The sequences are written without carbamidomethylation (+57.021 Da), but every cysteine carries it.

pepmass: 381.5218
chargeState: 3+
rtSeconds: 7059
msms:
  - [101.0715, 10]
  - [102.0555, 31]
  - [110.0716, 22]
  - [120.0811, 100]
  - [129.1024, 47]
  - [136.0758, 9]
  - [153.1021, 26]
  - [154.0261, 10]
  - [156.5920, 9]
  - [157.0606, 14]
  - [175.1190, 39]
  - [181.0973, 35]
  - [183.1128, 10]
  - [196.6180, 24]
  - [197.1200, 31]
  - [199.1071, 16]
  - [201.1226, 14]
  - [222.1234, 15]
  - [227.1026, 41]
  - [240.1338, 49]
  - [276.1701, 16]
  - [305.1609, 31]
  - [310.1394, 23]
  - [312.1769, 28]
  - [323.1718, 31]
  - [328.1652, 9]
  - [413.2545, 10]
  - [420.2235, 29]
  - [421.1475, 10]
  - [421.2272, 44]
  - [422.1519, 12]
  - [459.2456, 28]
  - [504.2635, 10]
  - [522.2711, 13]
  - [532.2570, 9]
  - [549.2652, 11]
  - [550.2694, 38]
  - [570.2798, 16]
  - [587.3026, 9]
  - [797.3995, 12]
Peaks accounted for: 175.1190 -> y1 | 312.1769 -> y2 | 156.5920 -> y2++ | 459.2456 -> y3 | 587.3026 -> y4 | 276.1701 -> b2 | 570.2798 -> y4-NH3 | 101.0715 -> immonium Q | 110.0716 -> immonium H | 120.0811 -> immonium F
Proposed peptides: {"KFS[Phospho]LQFHR": "99%"}
Precursor error: +0.2 ppm
Explained intensity: 29%
Bond coverage: 5 of 7
Source protein: Mitogen-activated protein kinase kinase kinase 1 (MAP3K1, Q13233)
Residues: 1024-1031
Species: Homo sapiens

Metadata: Organism: Homo sapiens. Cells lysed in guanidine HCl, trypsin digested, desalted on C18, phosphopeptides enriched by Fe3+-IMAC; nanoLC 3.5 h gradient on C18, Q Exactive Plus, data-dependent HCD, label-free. Sample details: health: multiple myeloma; strain: AMO-1; extract: phosphopeptide enrichment (Fe3+-IMAC). The proteins had been digested by trypsin. The measurements used Q Exactive Plus as the mass spectrometer and HCD for fragmentation.